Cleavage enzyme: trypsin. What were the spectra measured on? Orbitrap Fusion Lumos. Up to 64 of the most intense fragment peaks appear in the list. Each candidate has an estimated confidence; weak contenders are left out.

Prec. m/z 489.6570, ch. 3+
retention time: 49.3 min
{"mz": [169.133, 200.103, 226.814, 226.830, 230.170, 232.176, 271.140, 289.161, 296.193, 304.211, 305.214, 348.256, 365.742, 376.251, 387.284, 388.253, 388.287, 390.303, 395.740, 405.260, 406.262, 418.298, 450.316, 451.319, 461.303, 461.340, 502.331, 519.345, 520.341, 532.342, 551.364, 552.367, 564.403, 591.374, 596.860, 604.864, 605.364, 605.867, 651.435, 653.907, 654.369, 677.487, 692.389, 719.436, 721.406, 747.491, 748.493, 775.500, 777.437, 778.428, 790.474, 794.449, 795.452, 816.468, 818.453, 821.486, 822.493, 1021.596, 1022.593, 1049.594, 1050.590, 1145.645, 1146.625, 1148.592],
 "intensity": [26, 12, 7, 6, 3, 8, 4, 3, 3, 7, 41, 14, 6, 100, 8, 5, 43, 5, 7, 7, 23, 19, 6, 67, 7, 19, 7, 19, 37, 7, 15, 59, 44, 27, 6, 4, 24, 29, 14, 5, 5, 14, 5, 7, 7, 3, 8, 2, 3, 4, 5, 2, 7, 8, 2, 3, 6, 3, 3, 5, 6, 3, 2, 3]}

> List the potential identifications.
SK[TMTpro]AQALLK[TMTpro]
Conf.: 0.99

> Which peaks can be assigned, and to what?
internal AQA 271.140
b3^2+ 296.193
cleaved tag 305.214
b5^2+ 395.740
y1 451.319
b2-H2O 502.331
b2 520.341
y2 564.403
b3 591.374
y3 677.487
b4 719.436
b5 790.474

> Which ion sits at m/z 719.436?
m/z 719.436 represents b4, namely the first 4 residues (SKAQ), charge 1+.